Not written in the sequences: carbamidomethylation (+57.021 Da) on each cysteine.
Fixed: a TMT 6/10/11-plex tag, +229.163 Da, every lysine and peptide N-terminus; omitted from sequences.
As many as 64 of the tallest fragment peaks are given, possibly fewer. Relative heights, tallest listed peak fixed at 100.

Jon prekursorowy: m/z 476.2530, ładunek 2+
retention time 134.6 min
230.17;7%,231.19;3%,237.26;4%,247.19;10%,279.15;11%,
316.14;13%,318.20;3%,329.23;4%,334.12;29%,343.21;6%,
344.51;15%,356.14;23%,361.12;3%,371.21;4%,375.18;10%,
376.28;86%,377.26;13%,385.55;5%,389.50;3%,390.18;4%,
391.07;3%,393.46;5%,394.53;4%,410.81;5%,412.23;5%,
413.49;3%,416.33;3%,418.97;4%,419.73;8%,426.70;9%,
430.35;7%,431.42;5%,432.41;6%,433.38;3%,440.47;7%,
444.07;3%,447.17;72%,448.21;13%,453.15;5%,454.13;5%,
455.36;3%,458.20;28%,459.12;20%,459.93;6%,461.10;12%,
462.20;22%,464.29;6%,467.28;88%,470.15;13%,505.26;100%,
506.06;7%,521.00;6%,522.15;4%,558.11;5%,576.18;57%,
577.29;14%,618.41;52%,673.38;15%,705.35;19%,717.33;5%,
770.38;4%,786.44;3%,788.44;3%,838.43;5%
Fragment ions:
247.19 → y2
334.12 → y3
447.17 → y4
448.21 → b2
505.26 → b3
618.41 → b4
705.35 → b5
316.14 → y3-H2O
467.28 → precursor-H2O++
506.06 → b3 isotope
Likeliest peptide: M[+15.9949]AGLSDL (98%)
Modified residues: oxidation on M1
Elemental formula: C37[13C]4H71N8[15N]O14S
Precursor mass error: -3.3 ppm
Intensity explained: 43%
Cleavages seen: 4 of 6
From protein: LEM domain nuclear envelope protein 2 (Lemd2, A0ABK0LKT7)
Observed mass: 950.491 Da
Order not fixed by the main ion series: M1-A2, D6-L7

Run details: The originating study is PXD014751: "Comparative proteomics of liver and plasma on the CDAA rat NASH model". Origin (species): Rattus norvegicus. Rats were fed a choline-deficient L-amino acid-defined (CDAA) diet with cholesterol to induce NASH or a choline-supplemented (CSAA) control diet, and liver and plasma were profiled by TMT proteomics at 12 weeks to find fibrosis-predictive plasma biomarkers. Healthy and diseased animals were distributed equally across TMT plexes, and the results were integrated with liver RNA-Seq and histology. Conditions of this sample: strain: Han Wistar (RjHan:WI); time: 12 weeks on diet; diet: CDAA and CSAA animals mixed in one TMT plex. The protein sample was treated with trypsin for digestion. Spectra were recorded on Orbitrap Fusion Lumos using CID fragmentation. Fragments were measured at unit resolution, so match them within 0.5 m/z.